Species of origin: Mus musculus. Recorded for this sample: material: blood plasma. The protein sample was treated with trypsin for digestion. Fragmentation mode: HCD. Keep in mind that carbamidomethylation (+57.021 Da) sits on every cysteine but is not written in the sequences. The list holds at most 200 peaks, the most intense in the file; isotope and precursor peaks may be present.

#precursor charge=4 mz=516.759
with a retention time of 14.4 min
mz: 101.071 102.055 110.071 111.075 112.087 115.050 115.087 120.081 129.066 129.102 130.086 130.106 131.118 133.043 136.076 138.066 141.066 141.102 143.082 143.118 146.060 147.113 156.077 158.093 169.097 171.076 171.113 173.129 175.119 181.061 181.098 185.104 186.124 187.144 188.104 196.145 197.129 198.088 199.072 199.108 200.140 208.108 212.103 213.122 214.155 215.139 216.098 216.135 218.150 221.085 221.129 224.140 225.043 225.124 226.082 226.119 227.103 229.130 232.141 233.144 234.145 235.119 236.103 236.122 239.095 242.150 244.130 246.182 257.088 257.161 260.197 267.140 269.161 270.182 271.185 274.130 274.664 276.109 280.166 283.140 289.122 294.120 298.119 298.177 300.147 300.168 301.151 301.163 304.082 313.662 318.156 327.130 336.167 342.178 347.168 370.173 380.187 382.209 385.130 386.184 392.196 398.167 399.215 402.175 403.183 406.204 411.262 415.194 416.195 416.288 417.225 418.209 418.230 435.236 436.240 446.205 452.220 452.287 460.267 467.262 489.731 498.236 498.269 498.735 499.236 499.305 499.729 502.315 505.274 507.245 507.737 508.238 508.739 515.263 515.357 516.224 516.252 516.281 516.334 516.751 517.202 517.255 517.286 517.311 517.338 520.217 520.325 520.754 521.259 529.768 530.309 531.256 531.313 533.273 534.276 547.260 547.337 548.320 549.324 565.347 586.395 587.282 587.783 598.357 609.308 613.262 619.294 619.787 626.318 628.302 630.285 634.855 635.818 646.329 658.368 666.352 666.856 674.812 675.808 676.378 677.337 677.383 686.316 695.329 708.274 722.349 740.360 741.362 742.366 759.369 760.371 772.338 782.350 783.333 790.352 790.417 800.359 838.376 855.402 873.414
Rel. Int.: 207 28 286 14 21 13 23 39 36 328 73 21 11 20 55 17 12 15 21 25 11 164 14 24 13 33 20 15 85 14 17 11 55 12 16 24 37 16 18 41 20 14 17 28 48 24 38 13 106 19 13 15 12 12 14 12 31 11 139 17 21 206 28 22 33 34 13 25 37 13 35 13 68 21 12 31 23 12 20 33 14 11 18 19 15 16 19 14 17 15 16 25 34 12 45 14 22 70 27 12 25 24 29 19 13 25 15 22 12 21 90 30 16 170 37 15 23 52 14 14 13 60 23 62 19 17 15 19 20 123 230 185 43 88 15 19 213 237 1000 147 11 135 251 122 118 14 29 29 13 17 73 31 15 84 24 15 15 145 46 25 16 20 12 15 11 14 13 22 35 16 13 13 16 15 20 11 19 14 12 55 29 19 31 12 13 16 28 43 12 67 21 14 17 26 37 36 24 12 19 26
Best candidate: HPTVLQNTDGKNPEPW(diox)AK
Confidence: 0.90
Not ruled out: nothing close
Mods: dioxidation on W16
Theoretical neutral mass: 2063.0072 Da
Bonds covered: 13 of 17
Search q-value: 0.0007
Source protein: Inhibitor of carbonic anhydrase (Inhca, Q9DBD0)
Protein positions: 557-574
Species: Mus musculus
Neutral mass: 2063.007 Da
Residues the ladder does not order: H1-P2, G10-K11, P13-E14, P15-W16
Fragment assignments: 129.10 y1-18, 110.07 H immonium, 101.07 Q immonium, 235.12 b2, 435.24 b4, 147.11 y1, 548.32 b5, 218.15 y2, 417.23 b4-18, 515.26 y4-18, 533.27 y4, 530.31 b5-18, 130.09 y1-17, 759.37 y6, 676.38 b6, 549.32 b5+i, 741.36 y6-18, 436.24 b4+i, 790.42 b7, 336.17 b3, 686.32 y12-17^2, 418.21 y3-18, 520.33 a5, 102.06 E immonium, 873.41 y7, 534.28 y4+i, 274.66 b5^2, 236.12 b2+i, 380.19 y6^2, 415.19 internal-DGKN, 760.37 y6+i, 130.11 y1-18+i, 658.37 b6-18, 587.28 y10^2, 200.14 y2-18, 280.17 internal-PTV-18, 298.18 internal-PTV, 677.38 b6+i, 301.15 internal-DGK, 855.40 y7-18, 529.77 y9^2, 418.23 b4-18+i, 300.17 internal-GKN, 318.16 b3-18, 531.31 b5-18+i, 411.26 internal-PTVL, 111.08 H immonium+i, 613.26 internal-PEPW(diox)A, 267.14 y4^2, 587.78 y10^2+i, 416.20 internal-DGKN+i, 742.37 y6-18+i